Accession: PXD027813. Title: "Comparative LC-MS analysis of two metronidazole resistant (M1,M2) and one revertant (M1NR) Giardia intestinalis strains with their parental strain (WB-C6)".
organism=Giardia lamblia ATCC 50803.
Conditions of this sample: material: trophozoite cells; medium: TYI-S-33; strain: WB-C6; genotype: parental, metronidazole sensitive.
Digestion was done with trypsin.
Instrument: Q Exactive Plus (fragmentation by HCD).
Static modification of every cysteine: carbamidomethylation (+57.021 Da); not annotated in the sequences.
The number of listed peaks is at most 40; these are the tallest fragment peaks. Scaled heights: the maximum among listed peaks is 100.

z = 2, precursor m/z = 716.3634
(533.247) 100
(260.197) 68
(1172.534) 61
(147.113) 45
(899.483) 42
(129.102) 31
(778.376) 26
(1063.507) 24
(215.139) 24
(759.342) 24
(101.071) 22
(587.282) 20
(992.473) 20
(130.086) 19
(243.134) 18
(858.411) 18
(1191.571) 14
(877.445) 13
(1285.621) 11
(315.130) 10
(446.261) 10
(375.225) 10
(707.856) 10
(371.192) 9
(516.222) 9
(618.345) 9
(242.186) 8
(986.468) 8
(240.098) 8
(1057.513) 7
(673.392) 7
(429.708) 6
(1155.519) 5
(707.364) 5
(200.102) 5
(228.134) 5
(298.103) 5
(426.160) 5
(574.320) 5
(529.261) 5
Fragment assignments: y1 +K = 147.113, y2 +L = 260.197, y3 +D = 375.225, y4 +A = 446.261, y5 +Q = 574.320, y6 +V = 673.392, y8 +PE = 899.483, b4 = 533.247, b6 +PE = 759.342, b7 +V = 858.411, b7++ = 429.708, b8 +Q = 986.468, b9 +A = 1057.513, b9++ = 529.261, b10 +D = 1172.534, b11 +L = 1285.621, y1-H2O = 129.102, y1-NH3 = 130.086, y2-H2O = 242.186, b4-NH3 = 516.222, p-H2O++ = 707.364, p-NH3++ = 707.856, int QA = 200.102, int VQ = 228.134, int QAD = 315.130, immonium Q = 101.071
First choice: RFNDPEVQADLK
P(correct): 0.99
Modified residues: none
Elemental formula: C62H98N18O21
Monoisotopic mass: 1430.7154 Da
Mass error: -2.2 ppm
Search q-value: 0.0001
Taxon: Giardia intestinalis
Residues the ladder does not order: R1-D4, P5-E6
Likely also present: IEQADVCTEQLK [z=2] - b2 = 243.134, b3 = 371.192, y5 = 618.345, y6 = 778.376, y7 = 877.445, y8 = 992.473, y9 = 1063.507, y10 = 1191.571